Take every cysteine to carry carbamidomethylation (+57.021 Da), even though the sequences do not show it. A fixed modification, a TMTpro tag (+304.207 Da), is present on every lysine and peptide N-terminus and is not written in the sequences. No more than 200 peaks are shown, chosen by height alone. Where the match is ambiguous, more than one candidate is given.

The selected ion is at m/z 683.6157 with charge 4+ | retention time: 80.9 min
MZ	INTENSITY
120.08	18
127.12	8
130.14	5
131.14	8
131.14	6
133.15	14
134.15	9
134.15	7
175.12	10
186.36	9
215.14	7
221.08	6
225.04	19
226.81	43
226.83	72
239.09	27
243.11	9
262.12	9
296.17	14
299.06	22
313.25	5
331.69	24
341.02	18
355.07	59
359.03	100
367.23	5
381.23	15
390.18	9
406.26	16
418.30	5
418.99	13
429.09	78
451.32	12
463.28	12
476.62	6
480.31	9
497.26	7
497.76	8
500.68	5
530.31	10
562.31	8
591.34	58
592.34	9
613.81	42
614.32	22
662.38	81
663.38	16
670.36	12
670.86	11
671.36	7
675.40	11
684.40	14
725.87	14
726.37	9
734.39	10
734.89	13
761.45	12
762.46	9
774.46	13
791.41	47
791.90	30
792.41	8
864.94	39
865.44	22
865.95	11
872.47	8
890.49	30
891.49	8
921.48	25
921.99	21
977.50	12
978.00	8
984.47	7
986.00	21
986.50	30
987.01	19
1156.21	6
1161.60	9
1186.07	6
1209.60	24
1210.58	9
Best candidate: TGQAVELFNQLPQELNDAQRR (0.99)
Theoretical neutral mass: 2730.4374 Da
Error: -1.3 ppm
Intensity explained: 56%
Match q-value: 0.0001
Order not shown by the fragments: P12-E14, L15-D17, A18-R20
Peaks accounted for: 120.08 imm. F, 127.12 tag reporter, 130.14 tag reporter, 131.14 tag reporter, 131.14 tag reporter, 133.15 tag reporter, 134.15 tag reporter, 134.15 tag reporter, 175.12 y1, 243.11 internal-NQ, 262.12 internal-FN, 390.18 internal-FNQ, 406.26 b1, 463.28 b2, 530.31 y4, 591.34 b3, 592.34 b3 isotope, 613.81 y10 2+, 614.32 y10 2+ isotope, 662.38 b4, 663.38 b4 isotope, 670.36 y11 2+, 670.86 y11 2+ isotope, 671.36 y11 2+ 2nd isotope, 725.87 y12-NH3 2+, 726.37 y12-NH3 2+ isotope, 734.39 y12 2+, 734.89 y12 2+ isotope, 761.45 b5, 762.46 b5 isotope, 791.41 y13 2+, 791.90 y13 2+ isotope, 792.41 y13 2+ 2nd isotope, 864.94 y14 2+, 865.44 y14 2+ isotope, 865.95 y14 2+ 2nd isotope, 872.47 y7, 890.49 b6, 891.49 b6 isotope, 921.48 y15 2+, 921.99 y15 2+ isotope, 977.50 y16-NH3 2+, 978.00 y16-NH3 2+ isotope, 986.00 y16 2+, 986.50 y16 2+ isotope, 987.01 y16 2+ 2nd isotope, 1209.60 y10-NH3

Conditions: The enzyme used for digestion was trypsin. The instrument used was Orbitrap Fusion Lumos.